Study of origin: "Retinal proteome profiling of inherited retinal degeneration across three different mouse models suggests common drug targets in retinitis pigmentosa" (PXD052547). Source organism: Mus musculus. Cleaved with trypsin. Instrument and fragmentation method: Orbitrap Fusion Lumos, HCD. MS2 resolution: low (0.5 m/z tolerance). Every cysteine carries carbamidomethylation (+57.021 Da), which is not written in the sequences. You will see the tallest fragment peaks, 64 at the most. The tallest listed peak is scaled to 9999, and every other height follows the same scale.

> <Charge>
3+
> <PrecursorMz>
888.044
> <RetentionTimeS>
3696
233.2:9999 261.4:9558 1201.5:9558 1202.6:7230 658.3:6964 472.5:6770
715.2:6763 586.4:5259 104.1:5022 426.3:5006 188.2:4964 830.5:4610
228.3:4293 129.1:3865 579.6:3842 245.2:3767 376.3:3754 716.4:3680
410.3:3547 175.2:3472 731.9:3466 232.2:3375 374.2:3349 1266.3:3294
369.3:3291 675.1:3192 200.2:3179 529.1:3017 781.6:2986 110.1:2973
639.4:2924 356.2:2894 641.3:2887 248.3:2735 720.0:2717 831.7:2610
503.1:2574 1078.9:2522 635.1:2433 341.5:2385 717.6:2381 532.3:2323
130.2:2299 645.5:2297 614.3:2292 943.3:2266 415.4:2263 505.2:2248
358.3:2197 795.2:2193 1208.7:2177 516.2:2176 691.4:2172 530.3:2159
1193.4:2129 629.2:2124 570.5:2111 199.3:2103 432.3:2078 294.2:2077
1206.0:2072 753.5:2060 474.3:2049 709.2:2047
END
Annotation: 175.2 (y1), 232.2 (y2), 369.3 (y3), 426.3 (y4), 586.4 (y5), 830.5 (y7), 472.5 (y8^2+), 579.6 (y10^2+), 1078.9 (y18^2+), 720.0 (y18^3+), 1201.5 (y20^2+), 376.3 (b3), 505.2 (b4), 474.3 (b8^2+), 635.1 (y11-H2O^2+), 233.2 (a2), 358.3 (y6^2+ or b3-H2O), 104.1 (imm. M), 110.1 (imm. H), 831.7 (y7 iso1)
Putative peptide: MEDEEELAHQYETIIDECGHGR isolated at M+1
Chance of being right: 0.85
Could also be: none in contention
Modified residues: only the fixed ones
Molecular formula: C109H165N31O43S2
Theoretical neutral mass: 2660.1119 Da
Cleavages seen: 12 of 21
Protein: Synaptic vesicle glycoprotein 2B (Sv2b, Q8BG39)
Precursor neutral mass: 2661.110 Da (M+1 peak)
Stretches of unproven order: M1-E2, E5-A8, H9-E12, T13-I14, D16-E17